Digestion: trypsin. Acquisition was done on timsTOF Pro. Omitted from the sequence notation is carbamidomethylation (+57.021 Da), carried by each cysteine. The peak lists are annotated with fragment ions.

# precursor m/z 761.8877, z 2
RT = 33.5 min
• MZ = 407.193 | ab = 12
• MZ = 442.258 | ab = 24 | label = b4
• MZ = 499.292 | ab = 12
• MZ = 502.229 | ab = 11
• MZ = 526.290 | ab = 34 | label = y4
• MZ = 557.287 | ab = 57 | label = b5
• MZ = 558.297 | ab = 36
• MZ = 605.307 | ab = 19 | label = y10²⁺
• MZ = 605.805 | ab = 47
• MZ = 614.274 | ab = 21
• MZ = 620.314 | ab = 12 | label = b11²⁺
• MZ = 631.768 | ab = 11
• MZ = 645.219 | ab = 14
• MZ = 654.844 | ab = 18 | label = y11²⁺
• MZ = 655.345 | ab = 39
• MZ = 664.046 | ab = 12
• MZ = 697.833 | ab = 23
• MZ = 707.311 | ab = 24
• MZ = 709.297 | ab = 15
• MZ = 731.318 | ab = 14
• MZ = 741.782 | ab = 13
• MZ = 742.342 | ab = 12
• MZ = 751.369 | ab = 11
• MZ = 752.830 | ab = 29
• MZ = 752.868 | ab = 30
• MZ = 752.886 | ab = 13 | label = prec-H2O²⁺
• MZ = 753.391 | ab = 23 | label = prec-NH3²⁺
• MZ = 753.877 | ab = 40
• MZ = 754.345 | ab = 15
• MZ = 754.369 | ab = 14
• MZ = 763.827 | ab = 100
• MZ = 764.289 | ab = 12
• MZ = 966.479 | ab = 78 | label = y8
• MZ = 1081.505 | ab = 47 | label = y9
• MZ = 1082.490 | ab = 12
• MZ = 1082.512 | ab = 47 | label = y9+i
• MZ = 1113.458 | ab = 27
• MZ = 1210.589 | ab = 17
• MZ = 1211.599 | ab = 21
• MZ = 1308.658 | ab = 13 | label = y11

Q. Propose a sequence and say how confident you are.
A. {"DVVKDPVEDELHK": "99%"}